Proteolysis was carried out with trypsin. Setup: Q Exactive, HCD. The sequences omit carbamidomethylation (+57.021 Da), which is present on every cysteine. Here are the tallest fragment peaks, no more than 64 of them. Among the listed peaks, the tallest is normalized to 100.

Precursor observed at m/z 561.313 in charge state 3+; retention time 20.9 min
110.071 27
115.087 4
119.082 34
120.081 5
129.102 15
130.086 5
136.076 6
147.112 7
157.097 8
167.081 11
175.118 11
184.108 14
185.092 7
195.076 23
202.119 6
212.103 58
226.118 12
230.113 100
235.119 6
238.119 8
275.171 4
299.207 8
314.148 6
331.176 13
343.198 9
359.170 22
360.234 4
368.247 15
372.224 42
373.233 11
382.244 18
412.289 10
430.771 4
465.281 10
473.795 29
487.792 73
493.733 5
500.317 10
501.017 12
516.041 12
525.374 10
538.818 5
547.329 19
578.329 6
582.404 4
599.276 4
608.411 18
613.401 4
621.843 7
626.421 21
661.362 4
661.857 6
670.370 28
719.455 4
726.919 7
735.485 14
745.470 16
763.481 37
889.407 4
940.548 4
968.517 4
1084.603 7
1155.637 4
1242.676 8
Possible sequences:
1) TQLPSAGSAQQLKPQK, probability 99%
Monoisotopic mass: 1680.9159 Da
Explained intensity: 37%
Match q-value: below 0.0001
Precursor neutral mass: 1680.917 Da
Annotation: 129.102 y1-H2O, 130.086 y1-NH3, 147.112 y1, 202.119 a2, 212.103 b2-H2O, 230.113 b2, 275.171 y2, 343.198 b3, 372.224 y3, 500.317 y4, 578.329 y11++, 613.401 y5, 621.843 y12++, 661.362 y13-H2O++, 661.857 y13-NH3++, 670.370 y13++, 726.919 y14++, 940.548 y8, 1084.603 y10, 1155.637 y11, 1242.676 y12